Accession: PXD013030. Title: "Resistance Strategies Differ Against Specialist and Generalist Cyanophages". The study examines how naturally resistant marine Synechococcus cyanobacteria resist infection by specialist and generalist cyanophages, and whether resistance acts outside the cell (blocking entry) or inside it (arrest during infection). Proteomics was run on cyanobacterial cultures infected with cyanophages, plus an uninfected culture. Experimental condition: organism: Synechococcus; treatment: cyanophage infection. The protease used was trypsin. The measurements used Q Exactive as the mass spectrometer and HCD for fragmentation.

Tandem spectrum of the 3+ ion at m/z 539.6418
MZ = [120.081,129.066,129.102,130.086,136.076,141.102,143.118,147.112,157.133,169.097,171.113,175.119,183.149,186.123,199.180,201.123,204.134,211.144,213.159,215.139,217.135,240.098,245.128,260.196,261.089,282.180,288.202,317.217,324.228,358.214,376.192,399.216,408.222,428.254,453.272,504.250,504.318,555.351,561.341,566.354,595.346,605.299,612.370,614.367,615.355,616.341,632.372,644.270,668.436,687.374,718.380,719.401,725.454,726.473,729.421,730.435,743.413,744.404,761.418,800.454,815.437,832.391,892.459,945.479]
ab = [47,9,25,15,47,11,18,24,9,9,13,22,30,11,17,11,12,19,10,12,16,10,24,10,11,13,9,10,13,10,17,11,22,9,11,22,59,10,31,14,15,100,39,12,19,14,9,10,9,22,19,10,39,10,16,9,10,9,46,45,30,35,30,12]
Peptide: (cam)-LKELALMEQPFIK
Probability correct: 0.80
Runners-up: LK(cam)ELALMEQPFIK [0.05]
Fragment assignments (top candidate):
120.081 imm. F
129.102 y1-18
130.086 y1-17
141.102 b2-18(2+)
143.118 a1
147.112 y1
171.113 b1
204.134 y3(2+)
260.196 y2
282.180 b2-17
358.214 PFI internal
428.254 b3
504.318 y4
612.370 b5
615.355 y5-17
632.372 y5
725.454 b6
743.413 y6-18
761.418 y6
892.459 y7